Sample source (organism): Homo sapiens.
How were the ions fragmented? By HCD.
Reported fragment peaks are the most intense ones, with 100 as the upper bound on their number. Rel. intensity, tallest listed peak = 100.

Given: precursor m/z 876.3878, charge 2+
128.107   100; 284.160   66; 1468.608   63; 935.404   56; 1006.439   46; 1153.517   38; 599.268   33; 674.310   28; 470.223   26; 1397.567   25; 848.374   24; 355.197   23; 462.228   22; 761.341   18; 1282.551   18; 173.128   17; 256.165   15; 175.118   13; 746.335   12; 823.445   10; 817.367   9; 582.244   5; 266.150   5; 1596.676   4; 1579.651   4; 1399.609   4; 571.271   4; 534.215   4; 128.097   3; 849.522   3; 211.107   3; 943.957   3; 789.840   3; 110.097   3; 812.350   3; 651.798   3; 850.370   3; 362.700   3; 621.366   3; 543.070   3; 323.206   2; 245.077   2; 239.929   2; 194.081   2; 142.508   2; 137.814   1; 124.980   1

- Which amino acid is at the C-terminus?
  R = arginine.

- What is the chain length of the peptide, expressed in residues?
  Residues: 16.

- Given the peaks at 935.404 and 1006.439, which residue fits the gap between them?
  The distance between the peaks is 71.035, which fits the residue mass of alanine (A), 71.037.

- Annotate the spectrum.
  y1 175.118, y4 462.228, y6 674.310, y7 761.341, y8 848.374, y9 935.404, y10 1006.439, y11 1153.517, y12 1282.551, b4 470.223, b5 599.268, b6 746.335, b7 817.367, b5-17 582.244, a5 571.271

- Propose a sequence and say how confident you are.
  - [+42.0106]-VQAEEFASSSPDSAER [firm]

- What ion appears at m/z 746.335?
  m/z 746.335 is b6: the first 6 residues (VQAEEF), charge 1+.

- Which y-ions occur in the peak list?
  y1, y4, y6, y7, y8, y9, y10, y11 and y12.